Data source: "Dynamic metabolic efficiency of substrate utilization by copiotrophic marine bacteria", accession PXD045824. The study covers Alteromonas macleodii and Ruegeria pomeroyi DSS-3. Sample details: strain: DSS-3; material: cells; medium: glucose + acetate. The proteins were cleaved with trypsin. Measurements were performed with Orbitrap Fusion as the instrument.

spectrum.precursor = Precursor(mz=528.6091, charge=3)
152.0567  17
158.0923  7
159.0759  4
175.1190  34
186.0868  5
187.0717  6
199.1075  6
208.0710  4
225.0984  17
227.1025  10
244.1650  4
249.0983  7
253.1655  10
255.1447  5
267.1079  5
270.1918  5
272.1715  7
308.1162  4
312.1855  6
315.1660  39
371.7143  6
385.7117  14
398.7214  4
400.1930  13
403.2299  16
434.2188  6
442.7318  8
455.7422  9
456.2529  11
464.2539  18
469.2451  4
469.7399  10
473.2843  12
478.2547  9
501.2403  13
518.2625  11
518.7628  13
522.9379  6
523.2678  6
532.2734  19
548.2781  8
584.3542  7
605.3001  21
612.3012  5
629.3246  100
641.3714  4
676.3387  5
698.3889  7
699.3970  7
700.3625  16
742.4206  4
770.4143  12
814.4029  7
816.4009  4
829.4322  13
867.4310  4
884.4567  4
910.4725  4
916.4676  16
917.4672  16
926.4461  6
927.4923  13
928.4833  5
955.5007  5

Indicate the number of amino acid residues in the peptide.
The peptide has 14 residues.

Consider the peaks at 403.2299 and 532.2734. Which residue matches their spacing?
The match is glutamate (E): gap 129.0435, residue mass 129.0426.

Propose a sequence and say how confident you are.
LREGKGENAPEIDR
Conf.: 0.99

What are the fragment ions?
158.0923 is y1-NH3, 159.0759 is internal EG-CO, 175.1190 is y1, 186.0868 is internal NA, 187.0717 is internal EG, 199.1075 is internal PE-CO, 227.1025 is internal PE, 253.1655 is b2-NH3, 270.1918 is b2, 312.1855 is b6-H2O^2, 315.1660 is y5^2, 385.7117 is b7^2, 403.2299 is y3, 434.2188 is b8-NH3^2, 442.7318 is b8^2, 456.2529 is b4, 469.2451 is b9-H2O^2, 469.7399 is b9-NH3^2, 478.2547 is b9^2, 518.2625 is b10-NH3^2, 518.7628 is b10-NH3^2 13C, 522.9379 is p-NH3^3, 523.2678 is p-NH3^3 13C, 532.2734 is y4, 584.3542 is b5, 612.3012 is y5-NH3, 629.3246 is y5, 641.3714 is b6, 700.3625 is y6, 742.4206 is a7, 770.4143 is b7, 814.4029 is y7, 867.4310 is b8-NH3, 884.4567 is b8, 955.5007 is b9

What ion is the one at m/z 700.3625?
m/z 700.3625 represents y6, namely the last 6 residues (APEIDR), charge 1+.

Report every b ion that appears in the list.
b2, b4, b5, b6, b7, b8 and b9.

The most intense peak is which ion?
Assignment for m/z 629.3246: y5, i.e. the last 5 residues (PEIDR), charge 1+.

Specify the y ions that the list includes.
y1, y3, y4, y5, y6 and y7.